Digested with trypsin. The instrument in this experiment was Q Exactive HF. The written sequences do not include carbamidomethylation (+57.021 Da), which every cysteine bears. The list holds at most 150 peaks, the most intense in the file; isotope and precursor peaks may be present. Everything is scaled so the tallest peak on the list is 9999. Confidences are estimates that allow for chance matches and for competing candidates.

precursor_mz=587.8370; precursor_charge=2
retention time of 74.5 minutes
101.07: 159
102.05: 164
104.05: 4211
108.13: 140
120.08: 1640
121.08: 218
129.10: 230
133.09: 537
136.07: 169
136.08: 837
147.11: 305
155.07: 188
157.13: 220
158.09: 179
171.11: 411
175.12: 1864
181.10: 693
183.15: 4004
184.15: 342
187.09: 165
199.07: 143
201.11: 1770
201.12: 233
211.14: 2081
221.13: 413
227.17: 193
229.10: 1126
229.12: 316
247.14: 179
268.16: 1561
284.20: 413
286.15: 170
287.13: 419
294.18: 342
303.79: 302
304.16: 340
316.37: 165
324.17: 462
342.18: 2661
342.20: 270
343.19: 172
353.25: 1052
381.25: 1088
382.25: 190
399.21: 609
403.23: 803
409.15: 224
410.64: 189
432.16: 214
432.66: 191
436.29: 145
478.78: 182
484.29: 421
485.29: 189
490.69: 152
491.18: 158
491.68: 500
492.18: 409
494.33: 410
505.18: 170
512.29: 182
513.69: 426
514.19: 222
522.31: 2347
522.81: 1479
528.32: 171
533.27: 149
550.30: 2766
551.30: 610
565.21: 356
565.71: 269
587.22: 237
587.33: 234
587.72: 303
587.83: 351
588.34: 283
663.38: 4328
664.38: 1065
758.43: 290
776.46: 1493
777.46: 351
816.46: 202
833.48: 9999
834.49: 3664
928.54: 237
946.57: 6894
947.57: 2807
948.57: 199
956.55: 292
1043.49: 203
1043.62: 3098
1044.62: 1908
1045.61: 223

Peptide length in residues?
Residue count: 10.

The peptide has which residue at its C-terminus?
That is arginine (R).

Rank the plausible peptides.
MPLGLLFVER
Confidence: 99%
Runners-up: nothing close

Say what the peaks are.
m/z 833.48: y7
m/z 946.57: y8
m/z 663.38: y5
m/z 104.05: immonium M
m/z 183.15: internal PL-CO
m/z 834.49: y7 iso1
m/z 1043.62: y9
m/z 947.57: y8 iso1
m/z 550.30: y4
m/z 342.18: b3
m/z 522.31: y9++
m/z 211.14: internal PL
m/z 1044.62: y9 iso1
m/z 175.12: y1
m/z 201.11: a2
m/z 120.08: immonium F
m/z 268.16: internal PLG
m/z 776.46: y6
m/z 522.81: y9++ iso1
m/z 229.10: b2
m/z 381.25: internal PLGL
m/z 664.38: y5 iso1
m/z 403.23: y3
m/z 551.30: y4 iso1
m/z 399.21: b4
m/z 324.17: b3-H2O
m/z 484.29: a5
m/z 287.13: y2-NH3
m/z 284.20: internal LGL
m/z 171.11: internal LG
m/z 494.33: internal PLGLL
m/z 777.46: y6 iso1
m/z 587.83: precursor++
m/z 184.15: internal PL-CO iso1
m/z 304.16: y2
m/z 229.12: internal VE
m/z 588.34: precursor++ iso1
m/z 201.12: internal VE-CO
m/z 121.08: immonium F iso1
m/z 816.46: y7-NH3
m/z 948.57: y8 iso2
m/z 227.17: internal LL
m/z 382.25: internal PLGL iso1
m/z 485.29: a5 iso1
m/z 512.29: b5
m/z 158.09: y1-NH3
m/z 247.14: internal FV
m/z 343.19: b3 iso1
m/z 286.15: y2-H2O
m/z 102.05: immonium E
m/z 533.27: y4-NH3